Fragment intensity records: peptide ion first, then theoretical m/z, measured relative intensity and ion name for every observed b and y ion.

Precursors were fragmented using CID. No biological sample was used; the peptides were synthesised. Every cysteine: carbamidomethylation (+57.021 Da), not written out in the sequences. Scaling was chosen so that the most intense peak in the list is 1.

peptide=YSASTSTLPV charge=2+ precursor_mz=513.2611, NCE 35
[215.139 1.00] [y2]  [251.103 0.06] [b2]  [322.140 0.08] [b3]  [328.223 0.17] [y3]  [409.172 0.10] [b4]
[429.271 0.13] [y4]  [516.303 0.01] [y5]  [597.251 0.07] [b6]  [617.350 0.06] [y6]  [698.299 0.12] [b7]
[704.383 0.05] [y7]  [775.420 0.96] [y8]  [811.383 0.38] [b8]  [862.452 0.02] [y9]  [908.436 0.20] [b9]

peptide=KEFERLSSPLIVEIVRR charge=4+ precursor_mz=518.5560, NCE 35
[166.114 0.01] [y2 2+]  [175.119 0.15] [y1]  [181.796 0.01] [y4 3+]  [203.110 0.01] [b3 2+]  [215.648 0.03] [y3 2+]
[224.810 0.01] [y5 3+]  [230.790 0.01] [b5 3+]  [258.145 0.03] [b2]  [267.632 0.01] [b4 2+]  [268.485 0.02] [b6 3+]
[272.190 0.31] [y4 2+]  [295.527 0.01] [y7 3+]  [297.496 0.01] [b7 3+]  [326.507 0.01] [b8 3+]  [331.220 0.03] [y2]
[333.222 0.01] [y8 3+]  [336.711 0.15] [y5 2+]  [345.682 0.04] [b5 2+]  [358.857 0.01] [b9 3+]  [365.573 0.19] [y9 3+]
[386.245 0.14] [y6 2+]  [394.584 0.05] [y10 3+]  [402.224 0.04] [b6 2+]  [405.213 0.02] [b3]  [430.288 0.10] [y3]
[434.247 0.01] [b11 3+]  [442.787 0.11] [y7 2+]  [445.740 0.04] [b7 2+]  [461.289 0.08] [y12 3+]  [467.270 0.04] [b12 3+]
[489.256 0.07] [b8 2+]  [499.329 0.14] [y8 2+]  [510.284 1.00] [b13 3+]  [513.323 0.06] [y13 3+]  [534.256 0.03] [b4]
[537.783 0.01] [b9 2+]  [543.373 0.11] [y4]  [547.856 0.25] [y9 2+]  [547.979 0.25] [b14 3+]  [591.372 0.32] [y10 2+]
[594.325 0.15] [b10 2+]  [633.035 0.29] [b16 3+]  [634.888 0.22] [y11 2+]  [650.867 0.13] [b11 2+]  [672.415 0.16] [y5]
[690.357 0.01] [b5]  [691.430 0.38] [y12 2+]  [700.401 0.07] [b12 2+]  [764.922 0.13] [b13 2+]  [769.480 0.01] [y13 2+]
[771.484 0.05] [y6]  [803.441 0.01] [b6]  [821.464 0.03] [b14 2+]  [870.998 0.01] [b15 2+]  [890.473 0.02] [b7]
[907.536 0.01] [y15 2+]  [977.505 0.01] [b8]  [997.652 0.01] [y8]  [1094.704 0.01] [y9]  [1187.642 0.01] [b10]
[1300.726 0.01] [b11]

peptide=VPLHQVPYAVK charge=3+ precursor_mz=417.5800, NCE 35
[147.113 0.01] [y1]  [197.128 0.02] [b2]  [224.139 0.01] [b4 2+]  [246.181 0.01] [y2]  [288.169 0.06] [b5 2+]
[289.171 0.10] [y5 2+]  [310.213 0.01] [b3]  [317.218 0.01] [y3]  [337.703 0.11] [b6 2+]  [386.229 0.01] [b7 2+]
[402.734 0.01] [y7 2+]  [447.271 0.02] [b4]  [471.264 0.04] [y8 2+]  [480.282 0.01] [y4]  [503.279 0.02] [b9 2+]
[527.806 0.24] [y9 2+]  [552.814 0.01] [b10 2+]  [575.330 0.04] [b5]  [576.332 1.00] [y10 2+]  [577.334 0.36] [y5]
[674.398 0.04] [b6]  [676.403 0.01] [y6]  [804.461 0.01] [y7]  [941.520 0.01] [y8]  [1005.552 0.01] [b9]

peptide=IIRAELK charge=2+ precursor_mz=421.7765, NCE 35
[147.113 0.08] [y1]  [227.175 0.02] [b2]  [230.642 0.01] [y4 2+]  [260.197 0.50] [y2]  [292.182 0.01] [b5 2+]
[308.692 0.01] [y5 2+]  [348.724 0.01] [b6 2+]  [365.235 0.02] [y6 2+]  [383.277 0.02] [b3]  [389.239 0.01] [y3]
[454.314 0.02] [b4]  [460.277 0.01] [y4]  [583.356 1.00] [b5]  [616.378 0.09] [y5]  [696.440 0.33] [b6]
[729.462 0.02] [y6]

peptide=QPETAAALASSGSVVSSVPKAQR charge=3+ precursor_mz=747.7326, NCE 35
[226.119 0.01] [b2]  [300.185 0.02] [y5 2+]  [303.178 0.01] [y2]  [349.719 0.01] [y6 2+]  [355.161 0.02] [b3]
[374.215 0.03] [y3]  [393.235 0.01] [y7 2+]  [436.751 0.03] [y8 2+]  [456.209 0.01] [b4]  [486.285 0.06] [y9 2+]
[502.310 0.01] [y4]  [527.246 0.01] [b5]  [535.819 0.03] [y10 2+]  [579.336 0.07] [y11 2+]  [598.283 0.01] [b6]
[599.362 0.39] [y5]  [607.846 0.33] [y12 2+]  [651.362 0.23] [y13 2+]  [669.320 0.01] [b7]  [694.878 0.67] [y14 2+]
[698.431 0.07] [y6]  [730.397 0.97] [y15 2+]  [782.404 0.01] [b8]  [785.463 0.09] [y7]  [786.939 0.75] [y16 2+]
[822.457 0.79] [y17 2+]  [853.441 0.01] [b9]  [857.976 1.00] [y18 2+]  [872.495 0.16] [y8]  [893.495 0.22] [y19 2+]
[934.492 0.01] [b20 2+]  [940.473 0.01] [b10]  [944.018 0.13] [y20 2+]  [971.563 0.14] [y9]  [1008.540 0.34] [y21 2+]
[1027.505 0.01] [b11]  [1034.039 0.01] [b22 2+]  [1057.066 0.01] [y22 2+]  [1070.632 0.02] [y10]  [1157.664 0.01] [y11]
[1171.559 0.01] [b13]  [1214.685 0.01] [y12]  [1270.627 0.01] [b14]  [1301.717 0.01] [y13]  [1369.696 0.01] [b15]
[1388.749 0.01] [y14]  [1572.870 0.01] [y16]  [1642.828 0.01] [b18]

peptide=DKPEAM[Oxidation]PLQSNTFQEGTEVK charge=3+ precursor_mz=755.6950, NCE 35
[244.129 0.08] [b2]  [246.181 0.10] [y2]  [267.150 0.01] [y5 2+]  [271.134 0.01] [b5 2+]  [341.182 0.03] [b3]
[344.652 0.03] [b6 2+]  [375.224 0.07] [y3]  [393.179 0.04] [b7 2+]  [395.701 0.02] [y7 2+]  [449.721 0.15] [b8 2+]
[469.235 0.12] [y8 2+]  [470.225 0.05] [b4]  [476.271 0.07] [y4]  [513.750 0.20] [b9 2+]  [519.759 0.07] [y9 2+]
[533.293 0.31] [y5]  [541.262 0.17] [b5]  [557.266 0.14] [b10 2+]  [576.780 0.13] [y10 2+]  [614.287 0.12] [b11 2+]
[620.296 0.21] [y11 2+]  [662.336 0.43] [y6]  [664.811 0.52] [b12 2+]  [684.326 0.27] [y12 2+]  [688.297 0.70] [b6]
[738.345 0.90] [b13 2+]  [785.350 0.10] [b7]  [789.394 1.00] [y14 2+]  [790.394 0.60] [y7]  [802.375 0.19] [b14 2+]
[862.912 0.12] [y15 2+]  [866.896 0.16] [b15 2+]  [895.407 0.09] [b16 2+]  [898.430 0.36] [y16 2+]  [898.434 0.36] [b8]
[937.463 0.70] [y8]  [945.931 0.08] [b17 2+]  [962.951 0.05] [y17 2+]  [1010.452 0.29] [b18 2+]  [1011.478 0.87] [y18 2+]
[1026.492 0.25] [b9]  [1038.510 0.31] [y9]  [1059.986 0.45] [b19 2+]  [1075.525 0.01] [y19 2+]  [1113.525 0.09] [b10]
[1152.553 0.16] [y10]  [1227.567 0.06] [b11]  [1239.585 0.31] [y11]  [1328.615 0.03] [b12]  [1367.644 0.13] [y12]
[1475.683 0.01] [b13]  [1480.728 0.01] [y13]  [1577.781 0.01] [y14]

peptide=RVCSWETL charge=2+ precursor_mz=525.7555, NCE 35
[233.150 0.40] [y2]  [252.123 0.01] [b4 2+]  [256.177 0.02] [b2]  [345.163 0.02] [b5 2+]  [362.192 0.10] [y3]
[409.684 0.04] [b6 2+]  [416.207 0.09] [b3]  [460.208 1.00] [b7 2+]  [503.239 0.10] [b4]  [548.271 0.03] [y4]
[635.304 0.06] [y5]  [689.319 0.22] [b5]  [795.334 0.02] [y6]  [818.361 0.82] [b6]  [919.409 0.44] [b7]

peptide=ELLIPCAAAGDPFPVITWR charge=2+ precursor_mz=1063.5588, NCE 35
[356.218 0.07] [b3]  [361.198 0.02] [y2]  [462.246 0.12] [y3]  [469.302 0.08] [b4]  [566.355 0.01] [b5]
[575.330 0.09] [y4]  [594.314 0.01] [y10 2+]  [665.351 0.01] [y12 2+]  [674.398 0.04] [y5]  [700.870 0.01] [y13 2+]
[726.385 0.08] [b6]  [771.451 0.24] [y6]  [797.423 0.04] [b7]  [829.411 1.00] [y15 2+]  [868.460 0.08] [b8]
[885.953 0.22] [y16 2+]  [918.520 0.04] [y7]  [939.497 0.13] [b9]  [942.495 0.06] [y17 2+]  [996.518 0.04] [b10]
[999.037 0.05] [y18 2+]  [1015.572 0.54] [y8]  [1111.545 0.09] [b11]  [1130.599 0.10] [y9]  [1187.621 0.28] [y10]
[1208.598 0.02] [b12]  [1258.658 0.21] [y11]  [1329.695 0.14] [y12]  [1355.666 0.12] [b13]  [1400.732 0.04] [y13]
[1452.719 0.01] [b14]  [1551.788 0.07] [b15]  [1560.763 0.02] [y14]  [1657.816 0.84] [y15]  [1664.872 0.10] [b16]
[1765.919 0.03] [b17]  [1770.900 0.02] [y16]  [1883.984 0.02] [y17]  [1951.999 0.03] [b18]

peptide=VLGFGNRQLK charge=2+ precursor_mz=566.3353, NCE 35
[213.160 0.10] [b2]  [260.197 0.04] [y2]  [270.181 0.07] [b3]  [388.255 0.02] [y3]  [417.250 0.02] [b4]
[431.748 0.12] [y7 2+]  [436.741 0.04] [b8 2+]  [460.259 1.00] [y8 2+]  [474.271 0.01] [b5]  [493.283 0.04] [b9 2+]
[516.801 0.56] [y9 2+]  [544.357 0.04] [y4]  [588.314 0.01] [b6]  [658.399 0.06] [y5]  [715.421 0.31] [y6]
[744.415 0.05] [b7]  [862.489 0.06] [y7]  [872.474 0.15] [b8]  [919.511 0.56] [y8]  [985.558 0.33] [b9]
[1032.595 0.01] [y9]

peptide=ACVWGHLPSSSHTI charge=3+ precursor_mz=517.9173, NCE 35
[229.124 0.01] [y4 2+]  [232.075 0.11] [b2]  [233.150 0.02] [y2]  [272.640 0.01] [y5 2+]  [316.156 0.01] [y6 2+]
[331.143 0.07] [b3]  [356.155 0.02] [b6 2+]  [364.682 0.06] [y7 2+]  [370.208 0.01] [y3]  [412.697 0.08] [b7 2+]
[421.224 0.02] [y8 2+]  [457.241 0.02] [y4]  [461.224 0.04] [b8 2+]  [489.754 0.08] [y9 2+]  [504.740 0.03] [b9 2+]
[517.223 0.01] [b4]  [518.265 0.01] [y10 2+]  [544.273 0.02] [y5]  [548.256 0.01] [b10 2+]  [574.244 0.01] [b5]
[591.772 0.01] [b11 2+]  [611.304 0.50] [y11 2+]  [631.305 0.02] [y6]  [660.838 1.00] [y12 2+]  [710.825 0.04] [b13 2+]
[711.303 0.02] [b6]  [728.357 0.12] [y7]  [740.854 0.03] [y13 2+]  [824.387 0.03] [b7]  [841.441 0.01] [y8]
[921.440 0.01] [b8]  [1035.522 0.01] [y10]

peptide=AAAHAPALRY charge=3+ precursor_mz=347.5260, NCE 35
[143.081 0.08] [b2]  [176.092 0.01] [b4 2+]  [182.081 0.01] [y1]  [211.611 0.02] [b5 2+]  [214.119 0.01] [b3]
[226.137 0.01] [y3 2+]  [260.137 0.02] [b6 2+]  [295.656 0.03] [b7 2+]  [310.182 0.11] [y5 2+]  [338.182 0.03] [y2]
[351.178 0.01] [b4]  [352.198 0.01] [b8 2+]  [414.230 0.01] [y7 2+]  [422.215 0.05] [b5]  [430.248 0.02] [b9 2+]
[449.748 1.00] [y8 2+]  [451.266 0.07] [y3]  [485.267 0.24] [y9 2+]  [519.267 0.01] [b6]  [522.303 0.03] [y4]
[590.305 0.01] [b7]  [619.356 0.04] [y5]  [690.393 0.02] [y6]

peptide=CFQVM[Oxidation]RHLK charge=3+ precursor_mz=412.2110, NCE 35
[147.113 0.18] [y1]  [199.132 0.02] [y3 2+]  [260.197 0.06] [y2]  [277.182 0.01] [y4 2+]  [308.106 0.11] [b2]
[350.700 0.10] [y5 2+]  [397.256 0.51] [y3]  [400.234 1.00] [y6 2+]  [436.165 0.07] [b3]  [464.263 0.72] [y7 2+]
[488.218 0.20] [b7 2+]  [535.233 0.08] [b4]  [537.797 0.27] [y8 2+]  [544.760 0.26] [b8 2+]  [553.357 0.37] [y4]
[700.392 0.01] [y5]  [799.461 0.01] [y6]  [838.370 0.01] [b6]  [975.429 0.01] [b7]

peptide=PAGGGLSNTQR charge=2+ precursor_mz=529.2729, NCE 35
[169.097 0.16] [b2]  [175.119 0.07] [y1]  [226.119 0.08] [b3]  [283.140 0.06] [b4]  [303.154 0.05] [y5 2+]
[303.178 0.05] [y2]  [340.162 0.07] [b5]  [388.206 0.02] [y7 2+]  [404.225 0.12] [y3]  [416.717 0.04] [y8 2+]
[445.228 0.05] [y9 2+]  [453.246 0.24] [b6]  [480.746 0.10] [y10 2+]  [518.268 0.22] [y4]  [540.278 0.03] [b7]
[605.300 0.54] [y5]  [654.321 0.05] [b8]  [718.384 0.12] [y6]  [755.368 0.02] [b9]  [775.406 0.16] [y7]
[832.427 0.16] [y8]  [883.427 0.06] [b10]  [889.449 1.00] [y9]  [960.486 0.30] [y10]

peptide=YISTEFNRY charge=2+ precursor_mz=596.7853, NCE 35
[182.081 0.03] [y1]  [277.155 0.25] [b2]  [300.150 0.02] [y4 2+]  [338.182 0.03] [y2]  [364.187 0.06] [b3]
[415.196 0.08] [y6 2+]  [452.225 0.09] [y3]  [458.712 0.03] [y7 2+]  [465.234 0.02] [b4]  [506.248 0.12] [b8 2+]
[515.254 0.03] [y8 2+]  [728.336 0.10] [y5]  [741.345 0.04] [b6]  [829.384 0.11] [y6]  [855.388 0.01] [b7]
[916.416 1.00] [y7]  [1011.489 0.04] [b8]  [1029.500 0.02] [y8]